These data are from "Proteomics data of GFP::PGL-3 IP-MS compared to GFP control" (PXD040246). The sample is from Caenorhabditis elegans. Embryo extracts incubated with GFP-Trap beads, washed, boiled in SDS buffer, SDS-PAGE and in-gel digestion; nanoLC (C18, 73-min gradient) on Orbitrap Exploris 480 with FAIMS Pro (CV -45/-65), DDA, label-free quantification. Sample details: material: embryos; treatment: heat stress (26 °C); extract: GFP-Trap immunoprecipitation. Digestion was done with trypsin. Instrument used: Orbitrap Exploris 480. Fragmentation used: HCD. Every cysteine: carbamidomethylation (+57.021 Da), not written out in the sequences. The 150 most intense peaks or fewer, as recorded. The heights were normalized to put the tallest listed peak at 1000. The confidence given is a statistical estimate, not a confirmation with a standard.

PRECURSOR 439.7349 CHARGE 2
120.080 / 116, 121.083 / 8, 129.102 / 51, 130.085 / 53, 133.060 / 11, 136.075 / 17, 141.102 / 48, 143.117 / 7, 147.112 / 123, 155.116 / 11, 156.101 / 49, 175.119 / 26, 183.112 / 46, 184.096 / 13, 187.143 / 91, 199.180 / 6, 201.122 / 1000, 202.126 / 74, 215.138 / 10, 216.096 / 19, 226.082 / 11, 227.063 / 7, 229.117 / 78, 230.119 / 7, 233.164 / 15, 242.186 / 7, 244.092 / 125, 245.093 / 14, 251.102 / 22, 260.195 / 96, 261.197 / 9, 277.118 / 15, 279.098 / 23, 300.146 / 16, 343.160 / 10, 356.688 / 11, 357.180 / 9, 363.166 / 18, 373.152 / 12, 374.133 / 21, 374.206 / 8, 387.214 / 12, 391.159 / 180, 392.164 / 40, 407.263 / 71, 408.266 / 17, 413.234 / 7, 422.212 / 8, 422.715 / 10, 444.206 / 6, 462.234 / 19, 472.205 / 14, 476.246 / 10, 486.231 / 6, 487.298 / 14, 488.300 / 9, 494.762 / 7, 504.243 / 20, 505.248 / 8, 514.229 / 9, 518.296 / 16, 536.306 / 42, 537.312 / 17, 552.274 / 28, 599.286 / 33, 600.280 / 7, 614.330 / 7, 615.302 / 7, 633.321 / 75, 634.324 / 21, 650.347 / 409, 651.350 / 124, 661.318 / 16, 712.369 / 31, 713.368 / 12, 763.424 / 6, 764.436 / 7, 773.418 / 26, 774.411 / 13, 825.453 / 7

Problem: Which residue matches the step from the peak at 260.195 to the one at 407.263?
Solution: Measured gap 147.068 versus residue mass 147.068: a match to phenylalanine (F).

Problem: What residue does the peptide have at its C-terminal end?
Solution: K = lysine.

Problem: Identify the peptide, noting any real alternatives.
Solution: {"DINEFIK": "98%"}

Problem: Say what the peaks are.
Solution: y1 at 147.11; y2 at 260.20; y3 at 407.26; y4 at 536.31; y5 at 650.35; y6 at 763.42; b2 at 229.12; b3 at 343.16; b4 at 472.21; y1-H2O at 129.10; y1-NH3 at 130.09; y2-H2O at 242.19; y4-H2O at 518.30; y5-NH3 at 633.32; a2 at 201.12; a4 at 444.21; internal-NE-CO at 216.10; internal-NE-H2O at 226.08; internal-NE at 244.09; internal-EF at 277.12; internal-NEF-H2O at 373.15; internal-NEF at 391.16; internal-INEF at 504.24; F immonium at 120.08; F immonium isotope at 121.08; a2 isotope at 202.13; b2 isotope at 230.12; internal-NE isotope at 245.09; y2 isotope at 261.20; internal-NEF isotope at 392.16; y3 isotope at 408.27; internal-INEF isotope at 505.25; y4 isotope at 537.31; y5-NH3 isotope at 634.32; y5 isotope at 651.35

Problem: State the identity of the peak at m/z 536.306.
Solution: That's y4 at m/z 536.306, in other words the last 4 residues (EFIK), charge 1+.

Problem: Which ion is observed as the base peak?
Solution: At m/z 201.122 the ion is a2, which denotes the first 2 residues (DI), charge 1+, minus CO.

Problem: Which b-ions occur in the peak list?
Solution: b2, b3 and b4.

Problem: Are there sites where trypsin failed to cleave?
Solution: No missed sites.